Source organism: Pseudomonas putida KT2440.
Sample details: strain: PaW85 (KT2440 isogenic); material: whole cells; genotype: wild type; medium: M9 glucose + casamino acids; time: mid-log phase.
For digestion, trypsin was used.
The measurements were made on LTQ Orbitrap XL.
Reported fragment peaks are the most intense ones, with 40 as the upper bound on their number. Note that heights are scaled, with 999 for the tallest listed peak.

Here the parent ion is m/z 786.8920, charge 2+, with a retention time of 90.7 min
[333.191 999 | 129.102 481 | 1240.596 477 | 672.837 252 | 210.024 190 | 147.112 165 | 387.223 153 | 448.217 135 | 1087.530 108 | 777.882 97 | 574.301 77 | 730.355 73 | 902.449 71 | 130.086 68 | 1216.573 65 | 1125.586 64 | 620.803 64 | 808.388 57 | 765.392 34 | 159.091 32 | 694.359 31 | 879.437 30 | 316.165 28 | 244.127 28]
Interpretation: IDKEGQHAFVDWK
Reliability: firm, 99%
Next best: none
Modifications: none
Intensity explained: 89%
Backbone bonds with an ion: 10 of 12
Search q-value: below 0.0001
From protein: UPF0312 protein PP_4981 (PP_4981, Q88D47)
Residues: 28-40
Precursor neutral mass: 1571.769 Da
Annotation: [(129.102, "y1-18"), (130.086, "y1-17"), (147.112, "y1"), (159.091, "W immonium"), (244.127, "internal DK"), (316.165, "y2-17"), (333.191, "y2"), (448.217, "y3"), (620.803, "b11^2"), (672.837, "y11^2"), (694.359, "y5"), (730.355, "y12^2"), (765.392, "y6"), (777.882, "precursor-18^2"), (808.388, "b7"), (879.437, "b8"), (902.449, "y7"), (1087.530, "y9"), (1125.586, "b10"), (1216.573, "y10"), (1240.596, "b11")]